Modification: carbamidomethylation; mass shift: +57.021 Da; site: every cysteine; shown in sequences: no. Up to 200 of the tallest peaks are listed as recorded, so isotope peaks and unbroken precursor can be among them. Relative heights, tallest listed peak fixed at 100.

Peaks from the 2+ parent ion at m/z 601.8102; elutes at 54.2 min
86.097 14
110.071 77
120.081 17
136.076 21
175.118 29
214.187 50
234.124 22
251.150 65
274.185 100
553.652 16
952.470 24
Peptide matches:
1. LHTFSDLDVR [probable]
Chemical formula: C53H83N15O17 | Precursor mass error: -2.7 ppm | Share of listed intensity explained: 75% | Backbone bonds with an ion: 3 of 9 | Order not shown by the fragments: L1-H2, T3-D8
Interpreted peaks:
86.097: immonium L/I
110.071: immonium H
120.081: immonium F
175.118: y(1)
251.150: b(2)
274.185: y(2)
952.470: y(8)

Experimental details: The specimen is from Microbacterium sp. LEw-1055. Conditions of this sample: strain: Viu22. Enzyme used for proteolysis: trypsin. The instrument in this experiment was Q Exactive HF.